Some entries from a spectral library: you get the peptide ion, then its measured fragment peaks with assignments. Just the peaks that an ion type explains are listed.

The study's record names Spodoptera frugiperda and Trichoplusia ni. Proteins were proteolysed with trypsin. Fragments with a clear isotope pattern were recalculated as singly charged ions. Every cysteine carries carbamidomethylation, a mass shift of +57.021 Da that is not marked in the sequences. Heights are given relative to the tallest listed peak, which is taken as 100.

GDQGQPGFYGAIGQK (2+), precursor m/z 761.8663
Mz:129.102, intensity:1, ann:y1-H2O
Mz:173.056, intensity:9, ann:b2
Mz:283.105, intensity:2, ann:b3-H2O
Mz:284.088, intensity:2, ann:b3-NH3
Mz:301.115, intensity:10, ann:b3
Mz:314.145, intensity:3, ann:int. QGQ
Mz:332.194, intensity:10, ann:y3
Mz:340.126, intensity:3, ann:b4-H2O
Mz:358.136, intensity:8, ann:b4
Mz:445.277, intensity:5, ann:y4
Mz:468.189, intensity:2, ann:b5-H2O
Mz:469.167, intensity:3, ann:b5-NH3
Mz:486.194, intensity:2, ann:b5
Mz:573.337, intensity:10, ann:y6
Mz:593.273, intensity:11, ann:int. PGFYGA
Mz:736.398, intensity:10, ann:y7
Mz:883.462, intensity:3, ann:y8
Mz:940.497, intensity:3, ann:y9
Mz:1037.543, intensity:100, ann:y10
Mz:1222.622, intensity:3, ann:y12
Estimated confidence: very high